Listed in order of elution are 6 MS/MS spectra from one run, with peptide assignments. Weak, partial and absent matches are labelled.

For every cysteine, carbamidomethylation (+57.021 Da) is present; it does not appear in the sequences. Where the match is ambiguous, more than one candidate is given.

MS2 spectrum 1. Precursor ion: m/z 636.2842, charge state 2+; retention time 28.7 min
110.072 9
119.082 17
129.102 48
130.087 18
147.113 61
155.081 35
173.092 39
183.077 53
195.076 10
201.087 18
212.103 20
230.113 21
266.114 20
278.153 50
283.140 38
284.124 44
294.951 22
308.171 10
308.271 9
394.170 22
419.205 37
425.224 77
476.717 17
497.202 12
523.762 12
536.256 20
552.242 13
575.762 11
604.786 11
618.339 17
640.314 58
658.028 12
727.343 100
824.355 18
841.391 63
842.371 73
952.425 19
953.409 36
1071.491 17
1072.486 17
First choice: EATQN[Deamidated]SSQFMK (75%); EATQ[Deamidated]NSSQFMK (20%)
Positional isomers that this scan does not fully resolve.
Fragment annotation (best match): 129.10 (y1-18); 130.09 (y1-17); 147.11 (y1); 173.09 (a2); 183.08 (b2-18); 201.09 (b2); 212.10 (int TQ-18); 230.11 (int TQ); 278.15 (y2); 284.12 (b3-18); 425.22 (y3); 476.72 (y8-18^2); 536.26 (y4-17); 640.31 (y5); 727.34 (y6); 824.36 (y7-18); 842.37 (y7); 952.43 (y8-18); 953.41 (y8-17)

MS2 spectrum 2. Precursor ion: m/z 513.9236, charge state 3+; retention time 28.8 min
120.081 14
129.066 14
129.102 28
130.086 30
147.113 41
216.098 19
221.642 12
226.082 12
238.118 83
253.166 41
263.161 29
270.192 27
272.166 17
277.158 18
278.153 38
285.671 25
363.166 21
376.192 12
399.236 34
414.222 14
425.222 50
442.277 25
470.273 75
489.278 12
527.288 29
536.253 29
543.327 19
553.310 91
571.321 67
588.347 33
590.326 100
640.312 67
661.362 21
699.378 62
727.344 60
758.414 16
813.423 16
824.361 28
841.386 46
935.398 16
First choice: LREATQNSSQFMK (99%)
Fragment annotation: 120.08 (immonium F); 129.10 (y1-18); 130.09 (y1-17); 147.11 (y1); 216.10 (int SQ); 253.17 (b2-17); 270.19 (b2); 277.16 (b5-18^2); 278.15 (y2); 363.17 (int SQF); 399.24 (b3); 425.22 (y3); 442.28 (a4); 470.27 (b4); 536.25 (y4-17); 543.33 (a5); 553.31 (b5-18); 571.32 (b5); 640.31 (y5); 699.38 (b6); 727.34 (y6); 813.42 (b7); 824.36 (y7-17); 841.39 (y7)

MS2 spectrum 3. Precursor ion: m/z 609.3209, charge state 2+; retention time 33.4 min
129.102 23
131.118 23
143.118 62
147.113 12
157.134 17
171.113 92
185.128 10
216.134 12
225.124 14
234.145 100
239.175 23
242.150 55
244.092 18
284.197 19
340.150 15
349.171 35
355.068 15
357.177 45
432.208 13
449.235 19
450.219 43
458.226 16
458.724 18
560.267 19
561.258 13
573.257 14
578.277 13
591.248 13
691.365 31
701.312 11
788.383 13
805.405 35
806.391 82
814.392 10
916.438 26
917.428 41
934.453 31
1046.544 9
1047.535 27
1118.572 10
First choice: VALQDLQTN[Deamidated]SK (98%)
Fragment annotation: 129.10 (y1-18); 143.12 (a2); 147.11 (y1); 157.13 (int AL-28); 171.11 (b2); 185.13 (int AL); 216.13 (y2-18); 234.15 (y2); 242.15 (int LQ); 244.09 (int QD); 284.20 (b3); 349.17 (y3); 357.18 (int LQD); 432.21 (y4-18); 450.22 (y4); 458.23 (int DLQT); 458.72 (y8-18^2); 560.27 (y5-18); 561.26 (y5-17); 578.28 (y5); 691.37 (y6); 788.38 (y7-18); 806.39 (y7); 916.44 (y8-18); 917.43 (y8-17); 934.45 (y8); 1047.54 (y9); 1118.57 (y10)

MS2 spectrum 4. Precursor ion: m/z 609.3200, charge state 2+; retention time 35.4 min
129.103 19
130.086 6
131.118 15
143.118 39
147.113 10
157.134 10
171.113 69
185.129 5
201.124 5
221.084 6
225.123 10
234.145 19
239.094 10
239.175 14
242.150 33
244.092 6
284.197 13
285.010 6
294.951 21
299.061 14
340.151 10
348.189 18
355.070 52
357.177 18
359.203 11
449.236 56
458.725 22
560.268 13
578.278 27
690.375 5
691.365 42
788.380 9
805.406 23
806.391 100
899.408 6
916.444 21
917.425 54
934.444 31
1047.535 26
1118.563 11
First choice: VALQDLQ[Deamidated]TNSK (99%)
Fragment annotation: 129.10 (y1-18); 130.09 (y1-17); 143.12 (a2); 147.11 (y1); 157.13 (int AL-28); 171.11 (b2); 185.13 (int AL); 234.15 (y2); 242.15 (int LQ); 244.09 (int QD); 284.20 (b3); 348.19 (y3); 357.18 (int LQD); 449.24 (y4); 458.73 (y8-18^2); 560.27 (y5-18); 578.28 (y5); 691.37 (y6); 788.38 (y7-18); 806.39 (y7); 916.44 (y8-18); 917.43 (y8-17); 934.44 (y8); 1047.54 (y9); 1118.56 (y10)

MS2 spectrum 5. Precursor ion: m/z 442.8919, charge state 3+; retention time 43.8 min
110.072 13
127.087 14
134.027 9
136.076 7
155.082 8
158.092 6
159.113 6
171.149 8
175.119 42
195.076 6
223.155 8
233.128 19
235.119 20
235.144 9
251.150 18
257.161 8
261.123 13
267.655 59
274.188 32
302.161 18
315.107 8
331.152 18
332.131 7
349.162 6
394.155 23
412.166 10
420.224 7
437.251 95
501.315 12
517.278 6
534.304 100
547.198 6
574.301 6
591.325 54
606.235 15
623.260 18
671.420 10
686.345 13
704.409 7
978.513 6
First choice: N[Deamidated]PHLCLGPYVR (99%)
Fragment annotation: 110.07 (immonium H); 127.09 (int GP-28); 136.08 (immonium Y); 155.08 (int GP); 158.09 (y1-17); 175.12 (y1); 195.08 (b2-18); 223.16 (int HL-28); 233.13 (int PY-28); 235.12 (int PH); 251.15 (int HL); 257.16 (y2-17); 261.12 (int PY); 267.66 (y4^2); 274.19 (y2); 420.22 (y3-17); 437.25 (y3); 517.28 (y4-17); 534.30 (y4); 574.30 (y5-17); 591.33 (y5); 606.24 (b5-17); 623.26 (b5); 704.41 (y6)

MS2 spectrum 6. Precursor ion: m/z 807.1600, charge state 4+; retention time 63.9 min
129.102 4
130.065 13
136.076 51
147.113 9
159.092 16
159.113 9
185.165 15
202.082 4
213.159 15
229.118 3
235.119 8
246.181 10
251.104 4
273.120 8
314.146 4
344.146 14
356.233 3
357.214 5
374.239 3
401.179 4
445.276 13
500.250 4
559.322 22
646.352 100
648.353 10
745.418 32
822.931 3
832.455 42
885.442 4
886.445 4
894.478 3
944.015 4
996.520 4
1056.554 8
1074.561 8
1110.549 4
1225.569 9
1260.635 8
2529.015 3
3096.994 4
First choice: VLYPHLSTYWTNLQAVLDDYSVSNAQVK selected as M+1 (75%); VLYPHLSTYWTN[Deamidated]LQAVLDDYSVSNAQVK (10%); VLYPHLSTYWTNLQ[Deamidated]AVLDDYSVSNAQVK (5%)
Fragment annotation (best match): 129.10 (y1-18); 136.08 (immonium Y); 147.11 (y1); 159.09 (immonium W); 185.17 (a2); 202.08 (int SN); 213.16 (b2); 229.12 (int LD); 235.12 (int PH); 246.18 (y2); 251.10 (int YS); 273.12 (int SNA); 314.15 (int NAQ); 344.15 (int LDD); 357.21 (y3-17); 374.24 (y3); 401.18 (int SNAQ); 445.28 (y4); 559.32 (y5); 646.35 (y6); 745.42 (y7); 832.46 (y8); 1056.55 (b9-18); 1074.56 (b9); 1110.55 (y10); 1225.57 (y11); 1260.64 (b10)

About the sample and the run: Sample species: Homo sapiens. The digest was prepared with trypsin. Peptides were fragmented with HCD.